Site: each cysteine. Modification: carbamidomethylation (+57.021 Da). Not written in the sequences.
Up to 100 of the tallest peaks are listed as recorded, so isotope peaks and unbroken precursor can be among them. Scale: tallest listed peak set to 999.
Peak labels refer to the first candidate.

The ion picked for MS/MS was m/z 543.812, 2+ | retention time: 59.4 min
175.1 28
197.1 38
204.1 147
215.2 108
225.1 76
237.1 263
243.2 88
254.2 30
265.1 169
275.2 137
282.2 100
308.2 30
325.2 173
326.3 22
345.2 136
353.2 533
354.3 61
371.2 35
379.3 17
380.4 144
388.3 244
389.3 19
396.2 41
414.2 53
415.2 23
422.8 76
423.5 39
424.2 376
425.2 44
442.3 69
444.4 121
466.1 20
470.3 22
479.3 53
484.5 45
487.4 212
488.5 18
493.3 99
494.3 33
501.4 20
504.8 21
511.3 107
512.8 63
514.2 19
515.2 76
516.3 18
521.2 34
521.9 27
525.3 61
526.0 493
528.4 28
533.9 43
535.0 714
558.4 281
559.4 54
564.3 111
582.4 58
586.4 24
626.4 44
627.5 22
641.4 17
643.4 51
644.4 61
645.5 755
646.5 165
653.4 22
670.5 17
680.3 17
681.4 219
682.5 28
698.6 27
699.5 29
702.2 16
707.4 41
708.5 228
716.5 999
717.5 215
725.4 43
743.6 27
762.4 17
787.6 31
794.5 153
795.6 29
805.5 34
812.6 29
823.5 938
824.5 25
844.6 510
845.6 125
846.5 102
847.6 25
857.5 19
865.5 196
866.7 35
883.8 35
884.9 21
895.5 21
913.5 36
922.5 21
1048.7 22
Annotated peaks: 204.1 y2; 215.2 a2; 225.1 b2-H2O; 243.2 b2; 275.2 y3; 282.2 b3-H2O; 353.2 b4-H2O; 354.3 b4-H2O+i; 371.2 b4; 388.3 y4; 389.3 y4+i; 422.8 y10^2; 424.2 b5-H2O; 425.2 b5-H2O+i; 442.3 b5; 487.4 y5; 488.5 y5+i; 501.4 a6; 511.3 b6-H2O; 535.0 precursor-H2O^2; 558.4 y6; 559.4 y6+i; 582.4 b7-H2O; 645.5 y7; 646.5 y7+i; 681.4 b8-H2O; 682.5 b8-H2O+i; 698.6 y8-H2O; 716.5 y8; 717.5 y8+i; 787.6 y9; 794.5 b9-H2O; 795.6 b9-H2O+i; 812.6 b9; 844.6 y10; 845.6 y10+i; 865.5 b10-H2O; 866.7 b10-H2O+i; 922.5 b11-H2O
Interpretation: EIGAASAVLAGK
Confidence: 99%
Mods: none; Molecular formula: C47H83N13O16; Matched intensity: 61%; Bond coverage: 9 of 11; Protein: Probable butyrate kinase (buk, A0A7V9Z3I8); Protein positions: 289-300; Organism: Thermaerobacillus caldiproteolyticus

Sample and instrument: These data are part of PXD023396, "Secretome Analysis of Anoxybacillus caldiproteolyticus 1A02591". Source species: Thermaerobacillus caldiproteolyticus. Experimental condition: strain: 1A02591; material: culture supernatant (secretome); medium: casein medium (0.3% casein, 0.2% yeast extract, artificial seawater, pH 7.5); time: 12 h growth at 55°C; extract: TCA/acetone precipitated proteins, trypsin digest; genome: JAEILW000000000. Digested with trypsin. The peptide ions were fragmented by CID; the mass spectrometer was LTQ Orbitrap Elite. Fragments were measured at unit resolution, so match them within 0.5 m/z.